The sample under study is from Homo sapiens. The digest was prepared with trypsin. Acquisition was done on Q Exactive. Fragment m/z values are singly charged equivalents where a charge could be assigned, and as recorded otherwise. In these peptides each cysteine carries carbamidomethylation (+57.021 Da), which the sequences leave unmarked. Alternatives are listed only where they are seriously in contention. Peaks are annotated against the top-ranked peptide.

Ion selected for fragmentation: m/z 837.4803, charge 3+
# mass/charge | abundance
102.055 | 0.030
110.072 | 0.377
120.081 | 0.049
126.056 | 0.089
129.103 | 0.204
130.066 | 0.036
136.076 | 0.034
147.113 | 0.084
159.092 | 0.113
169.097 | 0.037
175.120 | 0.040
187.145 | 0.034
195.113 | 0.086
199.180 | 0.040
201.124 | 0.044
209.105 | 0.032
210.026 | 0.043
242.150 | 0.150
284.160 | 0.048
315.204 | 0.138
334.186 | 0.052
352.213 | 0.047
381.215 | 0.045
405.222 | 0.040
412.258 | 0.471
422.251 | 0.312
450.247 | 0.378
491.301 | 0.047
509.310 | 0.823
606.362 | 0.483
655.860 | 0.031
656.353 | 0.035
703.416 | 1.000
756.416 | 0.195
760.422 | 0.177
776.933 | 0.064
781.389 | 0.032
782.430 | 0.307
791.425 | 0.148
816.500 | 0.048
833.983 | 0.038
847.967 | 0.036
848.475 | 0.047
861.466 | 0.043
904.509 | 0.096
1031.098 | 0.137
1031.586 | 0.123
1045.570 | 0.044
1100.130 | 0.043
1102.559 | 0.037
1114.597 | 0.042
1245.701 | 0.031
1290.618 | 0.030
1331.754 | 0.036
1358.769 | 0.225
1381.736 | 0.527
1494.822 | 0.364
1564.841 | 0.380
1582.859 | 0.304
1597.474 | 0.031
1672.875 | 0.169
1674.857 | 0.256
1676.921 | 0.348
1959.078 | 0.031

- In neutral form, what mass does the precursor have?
  Taking the proton mass 1.00728 off the m/z and then multiplying by 3 gives 2509.419 Da.

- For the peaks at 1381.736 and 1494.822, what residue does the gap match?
  Spacing 113.086 -> leucine or isoleucine (L/I), residue mass 113.084.

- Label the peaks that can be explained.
  110.07  immonium H
129.10  y1-H2O
147.11  y1
169.10  internal PA
195.11  internal PP
201.12  y2-NH3
209.11  internal AH
242.15  b3
315.20  y3
352.21  y7^2+
412.26  y4
422.25  a5
450.25  b5
509.31  y5
606.36  y6
703.42  y7
760.42  b8
782.43  b17-H2O^2+
791.43  b17^2+
816.50  y8
847.97  b18^2+
848.48  b18^2+ M+1
904.51  b19^2+
1031.10  y21^2+
1381.74  b15
1494.82  b16
1676.92  b18-H2O

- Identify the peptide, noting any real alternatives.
  GALAHPGRPPPTSAALSLLPPPPPAK
How sure: confident, 99%

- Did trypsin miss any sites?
  The peptide contains none.

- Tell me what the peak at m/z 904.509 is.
  m/z 904.509 = b19^2+; the first 19 residues (GALAHPGRPPPTSAALSLL), charge 2+.

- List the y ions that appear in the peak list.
  y1, y3, y4, y5, y6, y7, y8 and y21.

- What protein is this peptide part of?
  Isoform 3 of Protein Wiz (WIZ, O95785-3), residues 283 to 308.